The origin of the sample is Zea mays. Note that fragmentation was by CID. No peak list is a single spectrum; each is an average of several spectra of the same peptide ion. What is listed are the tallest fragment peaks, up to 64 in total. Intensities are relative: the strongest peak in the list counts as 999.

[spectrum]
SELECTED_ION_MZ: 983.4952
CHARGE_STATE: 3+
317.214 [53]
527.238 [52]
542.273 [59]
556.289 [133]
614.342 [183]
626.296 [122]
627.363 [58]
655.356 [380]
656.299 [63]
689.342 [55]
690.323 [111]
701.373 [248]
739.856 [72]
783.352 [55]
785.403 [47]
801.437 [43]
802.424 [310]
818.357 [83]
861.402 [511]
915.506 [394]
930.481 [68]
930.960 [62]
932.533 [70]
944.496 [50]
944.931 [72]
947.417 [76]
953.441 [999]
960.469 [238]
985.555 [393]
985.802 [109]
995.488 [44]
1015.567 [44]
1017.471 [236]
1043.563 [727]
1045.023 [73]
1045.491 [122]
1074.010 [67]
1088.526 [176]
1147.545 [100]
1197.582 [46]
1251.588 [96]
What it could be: {"LELAEVFLQPGSGEVQYQVC(+57.02)SPEALGK": "firm, 99%"}
Molecular formula: C131H206N32O43S
Explained intensity: 78%
Labelled peaks: 953.441 y18++ | 1043.563 b9 | 861.402 y8 | 915.506 b8 | 655.356 b6 | 802.424 b7 | 701.373 y7 | 960.469 y9 | 1017.471 y19++ | 614.342 y6 | 1088.526 y10 | 556.289 b5 | 626.296 y11++ | 690.323 y12++ | 1147.545 y21++ | 1251.588 y11 | 944.931 y18-NH3++ | 739.856 y13++ | 1074.010 y20++ | 627.363 a6 | 317.214 y3 | 527.238 internal PGSGEV | 1015.567 a9